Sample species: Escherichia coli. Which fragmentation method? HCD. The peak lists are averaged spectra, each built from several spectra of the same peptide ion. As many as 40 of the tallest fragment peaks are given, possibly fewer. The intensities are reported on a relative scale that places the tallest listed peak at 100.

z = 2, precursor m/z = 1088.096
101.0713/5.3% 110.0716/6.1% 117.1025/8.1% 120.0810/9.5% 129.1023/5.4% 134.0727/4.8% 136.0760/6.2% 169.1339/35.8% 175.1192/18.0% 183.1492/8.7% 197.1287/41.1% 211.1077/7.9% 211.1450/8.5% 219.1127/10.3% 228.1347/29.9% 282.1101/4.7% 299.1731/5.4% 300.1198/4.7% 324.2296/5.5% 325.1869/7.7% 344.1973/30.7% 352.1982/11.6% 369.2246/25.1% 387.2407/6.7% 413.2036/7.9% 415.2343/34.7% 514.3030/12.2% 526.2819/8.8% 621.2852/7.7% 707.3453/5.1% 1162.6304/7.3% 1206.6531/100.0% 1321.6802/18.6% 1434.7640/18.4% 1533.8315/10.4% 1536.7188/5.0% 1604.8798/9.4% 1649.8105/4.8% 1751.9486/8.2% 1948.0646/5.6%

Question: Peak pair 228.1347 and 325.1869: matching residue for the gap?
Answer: Between the peaks lies a gap of 97.0522, matching proline (P), for which the residue mass is 97.0528.

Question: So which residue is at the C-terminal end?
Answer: Residue: arginine (R).

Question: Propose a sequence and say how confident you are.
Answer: VQPVFAVLDPVYTYTLPPR (99%)

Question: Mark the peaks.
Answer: {"101.0713": "Q immonium", "120.0810": "F immonium", "136.0760": "Y immonium", "169.1339": "PV-CO internal", "175.1192": "y(1)", "183.1492": "LP-CO internal", "197.1287": "PV internal", "211.1077": "b(2)-NH3", "211.1450": "LP internal", "219.1127": "FA internal", "228.1347": "b(2)", "325.1869": "b(3)", "344.1973": "PVF internal", "352.1982": "y(3)-NH3", "369.2246": "y(3)", "415.2343": "PVFA internal", "514.3030": "PVFAV internal", "1206.6531": "y(10)", "1321.6802": "y(11)", "1434.7640": "y(12)", "1533.8315": "y(13)", "1604.8798": "y(14)", "1751.9486": "y(15)", "1948.0646": "y(17)"}

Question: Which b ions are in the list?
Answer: b2 and b3.

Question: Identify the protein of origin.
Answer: NADPH-dependent aldehyde reductase YqhD (yqhD, Q46856), residues 168 to 186.

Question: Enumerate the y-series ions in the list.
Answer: y1, y3, y10, y11, y12, y13, y14, y15 and y17.

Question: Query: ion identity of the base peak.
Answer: The ion observed at m/z 1206.6531 is y(10). It represents the last 10 residues (PVYTYTLPPR), charge 1+.